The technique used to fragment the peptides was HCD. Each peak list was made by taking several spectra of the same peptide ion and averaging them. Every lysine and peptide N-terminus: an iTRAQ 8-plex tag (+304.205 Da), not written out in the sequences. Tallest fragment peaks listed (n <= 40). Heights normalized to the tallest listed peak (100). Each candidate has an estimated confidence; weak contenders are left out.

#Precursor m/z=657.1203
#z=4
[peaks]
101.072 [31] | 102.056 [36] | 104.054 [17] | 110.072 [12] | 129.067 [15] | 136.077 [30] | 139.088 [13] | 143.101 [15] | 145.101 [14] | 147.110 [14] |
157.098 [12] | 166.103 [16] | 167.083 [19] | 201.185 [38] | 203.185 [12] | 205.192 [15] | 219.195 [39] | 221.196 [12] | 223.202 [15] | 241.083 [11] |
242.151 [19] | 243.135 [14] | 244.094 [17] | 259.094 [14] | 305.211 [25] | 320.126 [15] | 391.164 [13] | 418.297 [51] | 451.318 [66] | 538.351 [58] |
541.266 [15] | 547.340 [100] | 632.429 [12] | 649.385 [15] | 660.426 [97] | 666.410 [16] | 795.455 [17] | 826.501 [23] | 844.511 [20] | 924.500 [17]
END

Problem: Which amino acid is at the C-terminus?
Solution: K, lysine.

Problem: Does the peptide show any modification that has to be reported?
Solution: No modifications to list.

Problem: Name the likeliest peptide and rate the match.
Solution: LELPSLQDFGALLEEQSK (0.99)

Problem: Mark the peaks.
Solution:
- Imm-Q, 101.072
- Imm-E, 102.056
- int. GA, 129.067
- int. EE-H2O, 241.083
- int. LQ, 242.151
- int. EL, 243.135
- int. QD, 244.094
- int. EE, 259.094
- tag ion, 305.211
- int. DFG, 320.126
- int. QDF, 391.164
- b1, 418.297
- y1, 451.318
- y2, 538.351
- int. PSLQD, 541.266
- b2, 547.340
- a3, 632.429
- y3-NH3, 649.385
- b3, 660.426
- y3, 666.410
- y4, 795.455
- b5-H2O, 826.501
- b5, 844.511
- y5, 924.500